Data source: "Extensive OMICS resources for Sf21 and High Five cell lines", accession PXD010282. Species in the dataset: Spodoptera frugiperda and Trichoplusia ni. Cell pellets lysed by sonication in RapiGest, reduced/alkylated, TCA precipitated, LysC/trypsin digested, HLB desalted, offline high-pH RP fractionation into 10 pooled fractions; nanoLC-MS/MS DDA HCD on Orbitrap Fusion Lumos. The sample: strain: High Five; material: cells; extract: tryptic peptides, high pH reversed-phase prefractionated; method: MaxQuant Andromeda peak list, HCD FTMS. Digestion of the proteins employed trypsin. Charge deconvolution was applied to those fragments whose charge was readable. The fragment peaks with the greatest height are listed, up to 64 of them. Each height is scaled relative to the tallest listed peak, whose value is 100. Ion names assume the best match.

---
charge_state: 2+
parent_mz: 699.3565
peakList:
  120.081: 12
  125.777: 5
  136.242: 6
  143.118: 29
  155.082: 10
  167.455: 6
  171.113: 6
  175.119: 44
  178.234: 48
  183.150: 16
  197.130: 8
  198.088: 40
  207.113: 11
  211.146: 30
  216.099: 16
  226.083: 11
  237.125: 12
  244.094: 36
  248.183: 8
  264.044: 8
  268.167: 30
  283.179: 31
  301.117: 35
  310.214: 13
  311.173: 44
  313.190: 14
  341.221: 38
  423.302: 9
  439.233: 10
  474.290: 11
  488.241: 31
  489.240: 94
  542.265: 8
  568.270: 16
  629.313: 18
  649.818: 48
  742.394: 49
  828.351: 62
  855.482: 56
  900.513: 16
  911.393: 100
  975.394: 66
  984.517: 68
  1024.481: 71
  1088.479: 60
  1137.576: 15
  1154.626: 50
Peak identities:
175.12  y1
542.27  y4
629.31  y5
742.39  y6
855.48  y7
984.52  y8
1154.63  y10
244.09  b2
301.12  b3
226.08  b2-18
216.10  a2
120.08  imm. F
Top hit: NEGLELLSGFYR
ID confidence: 99%
Other possibilities: none close
Chemical formula: C63H96N16O20; Monoisotopic mass: 1396.6987 Da; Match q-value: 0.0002; Protein's organism: Trichoplusia ni; Measured neutral mass: 1396.698 Da; Order not fixed by the main ion series: N1-E2, G9-Y11